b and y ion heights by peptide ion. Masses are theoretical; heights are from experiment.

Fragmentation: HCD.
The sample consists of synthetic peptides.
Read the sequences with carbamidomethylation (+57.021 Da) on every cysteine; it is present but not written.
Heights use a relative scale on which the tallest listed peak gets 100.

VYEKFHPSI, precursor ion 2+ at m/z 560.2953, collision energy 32
316.187 Th / 100 [y3]
857.452 Th / 69 [y7]
804.404 Th / 44 [b6]
510.761 Th / 40 [y8++]
1020.515 Th / 38 [y8]
263.139 Th / 36 [b2]
728.409 Th / 31 [y6]
219.134 Th / 21 [y2]
453.246 Th / 14 [y4]
494.748 Th / 13 [b8++]
667.345 Th / 13 [b5]
600.314 Th / 12 [y5]
392.182 Th / 7 [b3]
132.102 Th / 6 [y1]
520.277 Th / 4 [b4]
110.071 Th / 3 [imm H]
364.708 Th / 3 [y6++]
429.229 Th / 2 [y7++]
451.232 Th / 2 [b7++]

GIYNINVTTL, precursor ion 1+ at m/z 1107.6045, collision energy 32
448.219 Th / 100 [b4]
561.303 Th / 89 [b5]
774.414 Th / 72 [b7]
334.176 Th / 29 [b3]
675.346 Th / 22 [b6]
171.113 Th / 11 [b2]
875.462 Th / 11 [b8]

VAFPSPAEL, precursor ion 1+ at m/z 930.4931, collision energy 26
613.319 Th / 100 [y6]
429.234 Th / 55 [y4]
760.388 Th / 38 [y7]
799.398 Th / 13 [b8]
502.266 Th / 7 [b5]
670.356 Th / 7 [b7]
318.181 Th / 6 [b3]
516.266 Th / 4 [y5]
261.145 Th / 2 [y2]
415.234 Th / 2 [b4]
831.425 Th / 2 [y8]
599.319 Th / 1 [b6]

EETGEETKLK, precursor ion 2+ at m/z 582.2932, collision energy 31
905.494 Th / 100 [y8]
804.446 Th / 79 [y7]
453.251 Th / 75 [y8++]
147.113 Th / 63 [y1]
259.092 Th / 43 [b2]
618.382 Th / 39 [y5]
747.425 Th / 33 [y6]
489.340 Th / 28 [y4]
260.197 Th / 24 [y2]
402.727 Th / 21 [y7++]
517.772 Th / 18 [y9++]
1017.474 Th / 14 [b9]
388.292 Th / 13 [y3]
1034.536 Th / 8 [y9]
417.162 Th / 7 [b4]

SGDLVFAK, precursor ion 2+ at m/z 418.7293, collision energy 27
260.088 Th / 100 [b3]
365.218 Th / 100 [y3]
145.061 Th / 77 [b2]
464.287 Th / 77 [y4]
692.398 Th / 69 [y6]
218.150 Th / 56 [y2]
749.419 Th / 54 [y7]
577.371 Th / 52 [y5]
147.113 Th / 29 [y1]
373.172 Th / 19 [b4]
472.240 Th / 6 [b5]
289.189 Th / 2 [y5++]

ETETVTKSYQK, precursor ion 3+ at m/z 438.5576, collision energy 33
754.409 Th / 100 [y6]
525.267 Th / 99 [y4]
377.708 Th / 54 [y6++]
147.113 Th / 48 [y1]
653.362 Th / 45 [y5]
477.766 Th / 41 [y8++]
427.243 Th / 33 [y7++]
231.098 Th / 28 [b2]
438.235 Th / 26 [y3]
853.478 Th / 19 [y7]
275.171 Th / 18 [y2]
542.288 Th / 18 [y9++]
327.184 Th / 13 [y5++]
954.525 Th / 9 [y8]
592.812 Th / 6 [y10++]